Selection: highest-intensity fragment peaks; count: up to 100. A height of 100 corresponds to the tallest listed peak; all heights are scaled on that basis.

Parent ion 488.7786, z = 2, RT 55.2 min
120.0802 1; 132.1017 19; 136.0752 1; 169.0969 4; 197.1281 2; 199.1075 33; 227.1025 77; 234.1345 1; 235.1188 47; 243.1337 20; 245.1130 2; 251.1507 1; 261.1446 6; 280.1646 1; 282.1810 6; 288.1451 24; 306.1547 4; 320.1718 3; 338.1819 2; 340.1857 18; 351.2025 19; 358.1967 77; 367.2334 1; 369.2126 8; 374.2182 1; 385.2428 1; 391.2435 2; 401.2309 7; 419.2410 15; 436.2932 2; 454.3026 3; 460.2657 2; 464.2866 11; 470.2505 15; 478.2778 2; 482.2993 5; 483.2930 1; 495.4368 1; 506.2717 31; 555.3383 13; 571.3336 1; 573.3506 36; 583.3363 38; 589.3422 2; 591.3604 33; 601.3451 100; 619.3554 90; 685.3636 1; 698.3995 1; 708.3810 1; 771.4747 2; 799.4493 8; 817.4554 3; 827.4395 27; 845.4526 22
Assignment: HPALSIPEL
Posterior probability: 0.99
Calculated monoisotopic mass: 975.5389 Da; Precursor error: +3.8 ppm; Share of listed intensity explained: 80%; Bond coverage: 7 of 8; Protein: Glycogen phosphorylase, brain form (PYGB, P11216); Protein's organism: Homo sapiens; Observed mass: 975.543 Da; Residues the ladder does not order: H1-P2
Labelled peaks: 132.1017 -> y1+, 169.0969 -> internal PA, 199.1075 -> internal PE-CO, 227.1025 -> internal PE, 235.1188 -> b2+, 243.1337 -> y2-H2O+, 261.1446 -> y2+, 282.1810 -> internal PAL, 288.1451 -> b3-H2O+, 306.1547 -> b3+, 340.1857 -> y3-H2O+, 358.1967 -> y3+, 369.2126 -> internal PALS, 385.2428 -> internal ALSI, 391.2435 -> a4+, 401.2309 -> b4-H2O+, 419.2410 -> b4+, 478.2778 -> a5+, 482.2993 -> internal PALSI, 506.2717 -> b5+, 591.3604 -> a6+, 601.3451 -> b6-H2O+, 619.3554 -> b6+, 698.3995 -> b7-H2O+, 817.4554 -> a8+, 827.4395 -> b8-H2O+, 845.4526 -> b8+

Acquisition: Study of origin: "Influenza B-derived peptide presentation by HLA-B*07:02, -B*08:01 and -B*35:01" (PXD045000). The sample material stems from Homo sapiens. Recorded for this sample: strain: C1R.B*35:01; material: B-lymphoblastoid cells; genotype: transfected with HLA-B*35:01; treatment: uninfected; extract: HLA class I peptides immunopurified with W6/32 antibody; fraction: pool 7. No protease was used to prepare these peptides. Spectra from Q Exactive.